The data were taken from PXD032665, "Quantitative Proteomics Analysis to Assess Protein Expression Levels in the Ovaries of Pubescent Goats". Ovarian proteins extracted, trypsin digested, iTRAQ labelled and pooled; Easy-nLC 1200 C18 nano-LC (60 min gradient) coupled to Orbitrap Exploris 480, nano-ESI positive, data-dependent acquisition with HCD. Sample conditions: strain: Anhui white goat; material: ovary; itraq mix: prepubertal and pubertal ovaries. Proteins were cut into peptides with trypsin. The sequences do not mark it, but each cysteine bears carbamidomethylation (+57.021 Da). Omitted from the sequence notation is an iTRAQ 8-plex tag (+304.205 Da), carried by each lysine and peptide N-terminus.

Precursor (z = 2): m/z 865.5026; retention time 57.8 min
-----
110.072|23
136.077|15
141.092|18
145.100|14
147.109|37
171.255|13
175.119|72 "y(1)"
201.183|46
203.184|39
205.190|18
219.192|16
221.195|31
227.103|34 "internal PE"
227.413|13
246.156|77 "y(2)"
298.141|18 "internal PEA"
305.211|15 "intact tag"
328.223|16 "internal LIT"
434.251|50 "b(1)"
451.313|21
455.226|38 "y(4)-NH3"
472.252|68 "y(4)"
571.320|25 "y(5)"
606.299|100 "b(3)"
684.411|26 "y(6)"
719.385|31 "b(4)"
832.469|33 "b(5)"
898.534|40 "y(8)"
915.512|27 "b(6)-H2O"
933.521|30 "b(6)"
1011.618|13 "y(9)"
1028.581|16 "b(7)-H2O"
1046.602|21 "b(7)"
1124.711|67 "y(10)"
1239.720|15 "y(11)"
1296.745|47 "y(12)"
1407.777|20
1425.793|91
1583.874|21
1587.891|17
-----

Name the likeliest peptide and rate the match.
1. EGDLITLLVPEAR - very high

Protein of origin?
BAR/IMD domain-containing adapter protein 2 (A0A8C2PCP1), residues 448 to 460; number of other genes with the same peptide: 5.

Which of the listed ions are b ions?
b1, b3, b4, b5, b6 and b7.

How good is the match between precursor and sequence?
m/z calculated: 865.5037. Resulting error: -1.3 ppm.

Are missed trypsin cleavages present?
No.